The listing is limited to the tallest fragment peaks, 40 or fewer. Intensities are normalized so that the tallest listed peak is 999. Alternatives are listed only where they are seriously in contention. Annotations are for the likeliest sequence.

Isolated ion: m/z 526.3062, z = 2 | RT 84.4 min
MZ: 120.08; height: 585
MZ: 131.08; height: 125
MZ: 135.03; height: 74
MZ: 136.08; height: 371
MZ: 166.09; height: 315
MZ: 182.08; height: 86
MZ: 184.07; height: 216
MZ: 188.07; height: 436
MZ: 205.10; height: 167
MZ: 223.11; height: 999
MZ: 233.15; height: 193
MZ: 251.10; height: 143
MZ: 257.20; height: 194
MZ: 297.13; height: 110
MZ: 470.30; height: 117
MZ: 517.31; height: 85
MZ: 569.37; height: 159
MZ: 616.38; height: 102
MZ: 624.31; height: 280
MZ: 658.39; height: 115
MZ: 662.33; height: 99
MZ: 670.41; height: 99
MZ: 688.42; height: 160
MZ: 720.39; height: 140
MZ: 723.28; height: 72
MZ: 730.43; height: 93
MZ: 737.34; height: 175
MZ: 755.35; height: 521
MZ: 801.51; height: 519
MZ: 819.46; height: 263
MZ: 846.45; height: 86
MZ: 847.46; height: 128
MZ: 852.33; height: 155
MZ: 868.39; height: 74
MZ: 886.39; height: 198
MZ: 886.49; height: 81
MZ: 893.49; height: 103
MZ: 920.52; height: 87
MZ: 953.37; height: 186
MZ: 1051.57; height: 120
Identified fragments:
* 136.08 = immonium Y
* 223.11 = a2
* 233.15 = y2
* 251.10 = b2
* 470.30 = LEKV internal
* 670.41 = y6-H2O
* 688.42 = y6
* 720.39 = b6
* 801.51 = y7
* 819.46 = b7
* 920.52 = b8
First choice: SYLEKVVTL (99%)
Formula: C49H82N10O15
Error: +1.6 ppm
Protein: ABI gene family member 3 (ABI3, Q9P2A4)
Taxon: Homo sapiens

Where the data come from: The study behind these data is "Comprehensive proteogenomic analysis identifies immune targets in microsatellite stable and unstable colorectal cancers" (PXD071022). Origin (species): Homo sapiens. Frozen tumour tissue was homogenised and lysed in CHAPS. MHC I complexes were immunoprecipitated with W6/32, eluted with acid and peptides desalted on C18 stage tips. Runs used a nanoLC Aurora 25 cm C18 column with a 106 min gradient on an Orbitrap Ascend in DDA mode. Recorded for this sample: material: primary tumor tissue (colon); clinical group: colorectal adenocarcinoma; extract: HLA class I peptides (W6/32 immunoprecipitation). Digestion enzyme: none used. Acquisition instrument: Orbitrap Ascend.